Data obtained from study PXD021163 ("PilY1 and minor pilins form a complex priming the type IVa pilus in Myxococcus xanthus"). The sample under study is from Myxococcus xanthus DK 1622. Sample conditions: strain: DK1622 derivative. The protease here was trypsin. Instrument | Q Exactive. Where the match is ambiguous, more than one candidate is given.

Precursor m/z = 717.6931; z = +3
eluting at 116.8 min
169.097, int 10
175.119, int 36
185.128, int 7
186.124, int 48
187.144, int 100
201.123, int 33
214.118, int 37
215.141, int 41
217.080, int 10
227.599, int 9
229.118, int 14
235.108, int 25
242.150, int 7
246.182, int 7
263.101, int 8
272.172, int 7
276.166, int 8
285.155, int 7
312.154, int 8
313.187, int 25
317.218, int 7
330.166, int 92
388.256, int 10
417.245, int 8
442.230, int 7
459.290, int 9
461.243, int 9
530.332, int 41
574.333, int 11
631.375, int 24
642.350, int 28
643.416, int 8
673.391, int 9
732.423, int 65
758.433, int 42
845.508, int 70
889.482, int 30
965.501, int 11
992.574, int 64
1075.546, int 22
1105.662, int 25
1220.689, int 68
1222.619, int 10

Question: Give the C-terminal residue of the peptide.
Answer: Lysine [K].

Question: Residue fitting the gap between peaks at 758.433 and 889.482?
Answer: That is a gap of 131.049, so it matches methionine (M) (residue mass 131.040).

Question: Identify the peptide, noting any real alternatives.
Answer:
1. NVVESLASEFDAMDIAAAAVK [99%]

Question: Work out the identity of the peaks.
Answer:
- 186.124: a2+
- 214.118: b2+
- 242.150: internal AAV
- 246.182: y2+
- 285.155: internal AAAA
- 313.187: b3+
- 317.218: y3+
- 388.256: y4+
- 442.230: b4+
- 459.290: y5+
- 530.332: y6+
- 642.350: b6+
- 643.416: y7+
- 758.433: y8+
- 889.482: y9+
- 1075.546: y11+
- 1222.619: y12+
Likely also present: TLDLFLTTLLER/2 at m/z 717.91, with y1+ 175.119, b2+ 215.141, b3+ 330.166, y3+ 417.245, y5+ 631.375, y6+ 732.423, y7+ 845.508, y8+ 992.574, y9+ 1105.662, y10+ 1220.689